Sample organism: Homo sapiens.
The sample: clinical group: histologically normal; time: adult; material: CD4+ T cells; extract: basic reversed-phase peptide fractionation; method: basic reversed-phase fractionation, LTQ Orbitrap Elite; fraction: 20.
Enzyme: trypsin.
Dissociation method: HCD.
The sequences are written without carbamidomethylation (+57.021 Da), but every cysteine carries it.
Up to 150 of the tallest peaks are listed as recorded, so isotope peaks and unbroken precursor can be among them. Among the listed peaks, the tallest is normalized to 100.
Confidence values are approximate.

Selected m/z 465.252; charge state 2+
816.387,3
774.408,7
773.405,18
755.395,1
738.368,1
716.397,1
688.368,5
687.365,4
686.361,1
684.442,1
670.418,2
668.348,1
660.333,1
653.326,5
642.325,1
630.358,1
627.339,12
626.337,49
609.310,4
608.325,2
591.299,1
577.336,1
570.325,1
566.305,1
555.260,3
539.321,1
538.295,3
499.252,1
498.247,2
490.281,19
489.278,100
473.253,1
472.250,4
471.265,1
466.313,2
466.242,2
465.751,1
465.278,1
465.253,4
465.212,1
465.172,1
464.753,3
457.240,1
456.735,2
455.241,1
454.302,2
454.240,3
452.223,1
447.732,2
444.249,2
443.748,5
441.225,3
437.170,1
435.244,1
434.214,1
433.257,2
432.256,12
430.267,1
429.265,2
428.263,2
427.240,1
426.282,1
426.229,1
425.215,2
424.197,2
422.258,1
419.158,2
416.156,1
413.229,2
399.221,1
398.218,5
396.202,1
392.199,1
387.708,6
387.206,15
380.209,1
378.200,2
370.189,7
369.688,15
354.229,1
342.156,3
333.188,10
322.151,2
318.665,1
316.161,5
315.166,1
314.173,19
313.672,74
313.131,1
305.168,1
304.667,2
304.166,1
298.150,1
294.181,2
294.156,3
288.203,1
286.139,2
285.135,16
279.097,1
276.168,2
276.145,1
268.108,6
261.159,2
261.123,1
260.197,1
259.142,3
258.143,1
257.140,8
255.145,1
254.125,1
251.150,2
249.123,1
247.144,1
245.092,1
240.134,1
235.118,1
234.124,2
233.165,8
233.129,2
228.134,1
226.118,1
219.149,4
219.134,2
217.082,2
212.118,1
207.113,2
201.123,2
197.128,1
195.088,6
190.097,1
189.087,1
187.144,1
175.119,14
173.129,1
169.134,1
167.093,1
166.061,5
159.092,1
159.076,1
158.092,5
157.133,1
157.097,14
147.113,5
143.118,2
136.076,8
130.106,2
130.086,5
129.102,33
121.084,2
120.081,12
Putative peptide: [+43.0058]-IFHGVGTR 99%
Modifications: carbamylation on the N-terminus | Molecular formula: C41H64N14O11 | Theoretical neutral mass: 928.4879 Da | Intensity explained: 71% | Backbone bonds with an ion: 7 of 7 | Precursor neutral mass: 928.489 Da | Stretches of unproven order: none
Assigned peaks:
  489.278 y(5)
  313.672 y(6)++
  626.337 y(6)
  129.102 a(1)
  490.281 y(5) isotope
  314.173 y(6)++ isotope
  773.405 y(7)
  285.135 int(FH)
  387.206 y(7)++
  175.119 y(1)
  157.097 b(1)
  120.081 immonium F
  627.339 y(6) isotope
  432.256 y(4)
  333.188 y(3)
  257.140 int(FH-CO)
  774.408 y(7) isotope
  387.708 y(7)++ isotope
  195.088 int(HG)
  158.092 y(1)-NH3
  316.161 y(3)-NH3
  472.250 y(5)-NH3
  609.310 y(6)-NH3
  465.253 prec++
  294.156 int(HGV)
  342.156 int(FHG)
  259.142 y(2)-NH3
  441.225 b(3)
  456.735 prec-NH3++
  413.229 a(3)
  433.257 y(4) isotope
  121.084 immonium F isotope
  286.139 int(FH) isotope
  498.247 b(4)
  304.667 y(6)-H2O++
  130.106 a(1) isotope
  276.168 y(2)
  608.325 y(6)-H2O
  471.265 y(5)-H2O
  258.143 int(VGT)
  159.076 int(GT)
  318.665 b(6)-H2O++
  499.252 b(4) isotope
  465.751 prec++ isotope
  315.166 int(GVGT)
  304.166 b(2)
  240.134 int(VGT-H2O)
  457.240 prec-NH3++ isotope
  167.093 int(HG-CO)
  473.253 y(5)-NH3 isotope
  305.168 y(6)-H2O++ isotope